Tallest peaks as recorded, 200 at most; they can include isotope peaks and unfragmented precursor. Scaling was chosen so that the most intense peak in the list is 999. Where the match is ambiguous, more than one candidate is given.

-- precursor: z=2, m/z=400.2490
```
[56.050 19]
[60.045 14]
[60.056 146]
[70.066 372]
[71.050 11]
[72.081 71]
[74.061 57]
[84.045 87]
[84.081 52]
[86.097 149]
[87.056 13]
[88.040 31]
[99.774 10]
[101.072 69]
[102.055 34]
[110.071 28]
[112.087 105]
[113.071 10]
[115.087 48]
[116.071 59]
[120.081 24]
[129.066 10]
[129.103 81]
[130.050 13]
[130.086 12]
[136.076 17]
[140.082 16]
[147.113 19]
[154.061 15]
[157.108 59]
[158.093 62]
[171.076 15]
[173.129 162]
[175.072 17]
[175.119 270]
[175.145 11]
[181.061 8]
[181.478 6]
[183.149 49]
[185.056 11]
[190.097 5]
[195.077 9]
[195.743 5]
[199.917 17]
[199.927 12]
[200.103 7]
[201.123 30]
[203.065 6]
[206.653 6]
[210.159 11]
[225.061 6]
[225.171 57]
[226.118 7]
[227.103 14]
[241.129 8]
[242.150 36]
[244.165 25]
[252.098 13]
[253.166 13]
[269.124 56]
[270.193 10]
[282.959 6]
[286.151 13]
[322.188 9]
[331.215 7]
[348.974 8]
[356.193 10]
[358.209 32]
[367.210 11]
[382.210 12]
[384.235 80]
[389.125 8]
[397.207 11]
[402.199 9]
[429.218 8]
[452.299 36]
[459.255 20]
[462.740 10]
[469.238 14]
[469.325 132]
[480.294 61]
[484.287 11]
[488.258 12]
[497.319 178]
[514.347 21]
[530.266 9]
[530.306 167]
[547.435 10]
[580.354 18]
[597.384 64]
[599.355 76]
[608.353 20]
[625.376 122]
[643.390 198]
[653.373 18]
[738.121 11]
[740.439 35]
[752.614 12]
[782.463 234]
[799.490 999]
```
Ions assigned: 84.05 imm. Q-NH3, 86.10 imm. L/I, 101.07 imm. Q, 112.09 imm. R-NH3, 157.11 y1-H2O, 158.09 y1-NH3, 175.12 y1, 253.17 b2-NH3, 270.19 b2, 286.15 y2-NH3, 356.19 internal-GGLQ, 367.21 b4-NH3, 384.24 b4, 469.33 a5, 480.29 b5-NH3, 497.32 b5, 530.31 y5, 597.38 a6, 608.35 b6-NH3, 625.38 b6, 643.39 y6, 799.49 precursor
Sequence: RLGGLQR
How sure: secure
Modified residues: none
Error: +1.3 ppm
Cleavages seen: 5 of 6
Protein's organism: Schistosoma mansoni
Measured neutral mass: 798.483 Da
Residues whose order the peaks leave open: none

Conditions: The sample analysed here came from Schistosoma mansoni. Recorded for this sample: material: esophageal fragment; time: adult, 45 days after mouse infection. Protease used: trypsin.